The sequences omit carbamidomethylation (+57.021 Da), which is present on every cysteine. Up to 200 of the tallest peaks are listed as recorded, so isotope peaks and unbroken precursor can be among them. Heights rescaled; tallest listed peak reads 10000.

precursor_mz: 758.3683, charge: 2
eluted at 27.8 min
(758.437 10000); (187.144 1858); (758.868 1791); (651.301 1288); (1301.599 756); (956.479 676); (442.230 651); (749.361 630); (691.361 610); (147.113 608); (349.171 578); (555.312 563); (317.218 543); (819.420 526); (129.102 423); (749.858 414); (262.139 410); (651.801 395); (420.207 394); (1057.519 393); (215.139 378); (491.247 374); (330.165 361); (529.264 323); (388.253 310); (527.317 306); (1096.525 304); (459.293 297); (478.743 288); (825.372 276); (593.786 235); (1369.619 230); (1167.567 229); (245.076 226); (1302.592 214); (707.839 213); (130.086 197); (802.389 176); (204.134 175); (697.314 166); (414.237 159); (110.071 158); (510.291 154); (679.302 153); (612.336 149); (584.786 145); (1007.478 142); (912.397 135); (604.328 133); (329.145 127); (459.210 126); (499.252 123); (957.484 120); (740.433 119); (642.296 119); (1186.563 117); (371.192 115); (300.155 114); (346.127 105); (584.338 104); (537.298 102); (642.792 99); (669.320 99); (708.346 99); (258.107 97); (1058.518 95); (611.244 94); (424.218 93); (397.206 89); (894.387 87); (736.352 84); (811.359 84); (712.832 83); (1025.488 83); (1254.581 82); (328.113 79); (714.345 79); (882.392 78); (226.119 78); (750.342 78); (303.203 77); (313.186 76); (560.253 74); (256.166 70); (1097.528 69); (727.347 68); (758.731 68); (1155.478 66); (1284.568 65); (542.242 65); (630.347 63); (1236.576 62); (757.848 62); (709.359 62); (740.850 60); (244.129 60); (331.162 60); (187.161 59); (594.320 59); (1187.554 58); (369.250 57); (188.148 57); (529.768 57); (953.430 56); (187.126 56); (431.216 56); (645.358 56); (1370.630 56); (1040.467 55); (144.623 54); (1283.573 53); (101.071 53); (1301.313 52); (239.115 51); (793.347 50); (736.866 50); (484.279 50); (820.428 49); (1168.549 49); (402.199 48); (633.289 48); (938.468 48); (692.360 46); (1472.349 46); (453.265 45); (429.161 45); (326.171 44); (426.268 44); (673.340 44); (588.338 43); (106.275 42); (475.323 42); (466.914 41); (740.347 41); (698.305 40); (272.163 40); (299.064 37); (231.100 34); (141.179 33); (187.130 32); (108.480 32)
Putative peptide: TIDETHQSLAASDK
Posterior probability: 0.99
Molecular formula: C62H102N18O26; Mass error: +0.5 ppm; Measured neutral mass: 1514.722 Da
Explained peaks:
a(2)	187.14
y(12)²⁺	651.30
y(12)	1301.60
y(9)	956.48
prec-H2O²⁺	749.36
y(7)	691.36
y(1)	147.11
y(3)	349.17
y(8)	819.42
y(1)-H2O	129.10
prec-H2O²⁺+i	749.86
y(2)	262.14
y(12)²⁺+i	651.80
y(4)	420.21
y(10)	1057.52
b(2)	215.14
y(5)	491.25
b(3)	330.17
y(10)²⁺	529.26
b(10)	1096.53
y(9)²⁺	478.74
b(7)	825.37
y(11)²⁺	593.79
b(13)	1369.62
b(11)	1167.57
int(DE)	245.08
y(12)+i	1302.59
y(13)²⁺	707.84
y(1)-NH3	130.09
y(8)-NH3	802.39
b(6)	697.31
imm(H)	110.07
b(6)-H2O	679.30
y(11)-H2O²⁺	584.79
b(9)-H2O	1007.48
b(8)	912.40
y(6)	604.33
b(4)	459.21
y(9)+i	957.48
y(12)-H2O²⁺	642.30
y(11)	1186.56
y(12)-H2O²⁺+i	642.79
a(6)	669.32
y(13)²⁺+i	708.35
y(10)+i	1058.52
b(8)-H2O	894.39
b(9)	1025.49
b(12)	1254.58
b(5)	560.25
int(LAA)	256.17
b(10)+i	1097.53
y(12)-NH3	1284.57
b(5)-H2O	542.24
b(12)-H2O	1236.58
y(2)-H2O	244.13
y(3)-H2O	331.16
a(2)+i	188.15
y(10)²⁺+i	529.77
a(4)	431.22
b(13)+i	1370.63
y(12)-H2O	1283.57
imm(Q)	101.07
int(TH)	239.12
y(8)+i	820.43
y(11)-H2O	1168.55
y(4)-H2O	402.20
y(9)-H2O	938.47
y(7)+i	692.36

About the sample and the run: Origin (species): Marchantia polymorpha. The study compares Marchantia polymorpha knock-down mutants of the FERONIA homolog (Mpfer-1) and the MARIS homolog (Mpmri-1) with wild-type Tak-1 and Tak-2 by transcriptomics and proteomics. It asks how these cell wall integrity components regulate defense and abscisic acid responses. Sample conditions: run type: fraction series; material: thallus with rhizoids; pooled conditions: Tak-1, Tak-2, Mpfer-1, Mpmri-1; extract: strong cation exchange fractionation; fraction: SCX fraction 6. Protease: trypsin. Tandem mass spectra were obtained on Q Exactive Plus by means of HCD fragmentation.